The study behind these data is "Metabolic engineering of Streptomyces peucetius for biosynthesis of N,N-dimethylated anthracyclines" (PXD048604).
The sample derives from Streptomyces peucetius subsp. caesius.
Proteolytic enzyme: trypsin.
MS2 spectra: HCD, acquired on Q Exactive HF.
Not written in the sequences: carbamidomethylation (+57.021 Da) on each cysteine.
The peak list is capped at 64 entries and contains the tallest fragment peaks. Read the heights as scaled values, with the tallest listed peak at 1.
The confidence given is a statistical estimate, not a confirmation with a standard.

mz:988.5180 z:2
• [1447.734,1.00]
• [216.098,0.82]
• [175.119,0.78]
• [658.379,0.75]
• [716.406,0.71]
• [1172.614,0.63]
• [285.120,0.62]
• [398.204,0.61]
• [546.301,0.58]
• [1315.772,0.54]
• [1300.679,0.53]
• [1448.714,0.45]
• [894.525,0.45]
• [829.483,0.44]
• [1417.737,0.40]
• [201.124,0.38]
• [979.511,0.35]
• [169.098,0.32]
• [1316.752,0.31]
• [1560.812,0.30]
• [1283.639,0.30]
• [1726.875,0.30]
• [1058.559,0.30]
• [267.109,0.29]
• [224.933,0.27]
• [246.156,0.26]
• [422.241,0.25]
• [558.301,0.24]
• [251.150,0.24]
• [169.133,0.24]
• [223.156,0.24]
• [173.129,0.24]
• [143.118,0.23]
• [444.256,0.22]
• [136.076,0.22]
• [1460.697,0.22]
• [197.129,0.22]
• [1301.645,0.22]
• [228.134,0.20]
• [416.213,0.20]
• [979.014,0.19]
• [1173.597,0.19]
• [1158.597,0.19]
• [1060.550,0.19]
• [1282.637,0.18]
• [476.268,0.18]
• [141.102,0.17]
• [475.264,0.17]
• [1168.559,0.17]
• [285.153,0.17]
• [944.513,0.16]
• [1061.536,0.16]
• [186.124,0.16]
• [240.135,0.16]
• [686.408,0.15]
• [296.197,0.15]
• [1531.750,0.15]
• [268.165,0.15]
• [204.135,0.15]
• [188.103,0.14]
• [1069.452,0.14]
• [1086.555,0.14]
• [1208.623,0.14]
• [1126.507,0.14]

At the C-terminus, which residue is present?
Residue: arginine (R).

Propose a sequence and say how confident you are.
NTSLLFQNNDIGIATQAR
Chance of being right: 99%

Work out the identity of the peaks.
173.13,int(SL-CO)
175.12,y1
188.10,a2
201.12,int(SL)
216.10,b2
246.16,y2
285.12,b3-H2O
398.20,b4-H2O
416.21,b4
475.26,y4
546.30,y5
716.41,y7
829.48,y8
944.51,y9
979.51,p-H2O++
1058.56,y10
1172.61,y11
1282.64,y12-H2O
1283.64,y12-NH3
1300.68,y12
1447.73,y13
1560.81,y14

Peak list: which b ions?
b2 and b4.

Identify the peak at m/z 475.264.
The ion at m/z 475.264 is y4, corresponding to the last 4 residues (TQAR), charge 1+.